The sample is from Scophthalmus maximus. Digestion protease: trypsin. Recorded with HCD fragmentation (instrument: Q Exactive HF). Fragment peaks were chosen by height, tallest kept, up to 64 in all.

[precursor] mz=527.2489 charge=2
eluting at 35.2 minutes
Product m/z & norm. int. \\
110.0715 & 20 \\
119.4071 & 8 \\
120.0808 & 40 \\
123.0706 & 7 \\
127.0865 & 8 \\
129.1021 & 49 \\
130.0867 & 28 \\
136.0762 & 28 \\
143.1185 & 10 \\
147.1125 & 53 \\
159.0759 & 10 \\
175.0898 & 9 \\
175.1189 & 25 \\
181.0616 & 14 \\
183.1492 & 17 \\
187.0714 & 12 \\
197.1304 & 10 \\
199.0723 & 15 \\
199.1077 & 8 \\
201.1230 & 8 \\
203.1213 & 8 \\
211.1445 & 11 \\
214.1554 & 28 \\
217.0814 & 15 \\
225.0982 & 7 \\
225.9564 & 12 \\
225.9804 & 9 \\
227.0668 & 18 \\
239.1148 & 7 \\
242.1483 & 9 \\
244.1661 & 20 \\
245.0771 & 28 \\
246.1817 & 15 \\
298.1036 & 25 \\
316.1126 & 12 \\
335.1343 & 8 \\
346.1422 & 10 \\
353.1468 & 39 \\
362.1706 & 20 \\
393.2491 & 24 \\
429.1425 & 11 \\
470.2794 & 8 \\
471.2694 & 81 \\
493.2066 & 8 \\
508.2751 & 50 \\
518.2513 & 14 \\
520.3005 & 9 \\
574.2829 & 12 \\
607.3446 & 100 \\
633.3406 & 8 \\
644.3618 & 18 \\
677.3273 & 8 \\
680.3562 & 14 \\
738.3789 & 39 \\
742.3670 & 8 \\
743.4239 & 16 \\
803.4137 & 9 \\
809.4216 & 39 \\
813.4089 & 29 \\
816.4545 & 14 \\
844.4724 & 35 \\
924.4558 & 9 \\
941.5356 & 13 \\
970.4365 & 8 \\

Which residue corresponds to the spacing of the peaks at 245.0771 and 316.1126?
For a gap of 71.0355, the match is alanine (A), with residue mass 71.0371.

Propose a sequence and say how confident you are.
EDAMVDFVK
Confidence in the match: confident, 99%
Other candidates: none close

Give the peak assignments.
120.0808: immonium F | 129.1021: y1-H2O | 130.0867: y1-NH3 | 147.1125: y1 | 159.0759: internal DA-CO | 187.0714: internal DA | 217.0814: a2 | 227.0668: b2-H2O | 245.0771: b2 | 246.1817: y2 | 298.1036: b3-H2O | 316.1126: b3 | 346.1422: internal MVD | 362.1706: internal VDF | 393.2491: y3 | 429.1425: b4-H2O | 508.2751: y4 | 518.2513: prec-H2O++ | 607.3446: y5 | 738.3789: y6 | 809.4216: y7 | 924.4558: y8

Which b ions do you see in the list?
b2 and b3.

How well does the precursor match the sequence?
The calculated value is m/z 527.2497, and the resulting error is -1.5 ppm.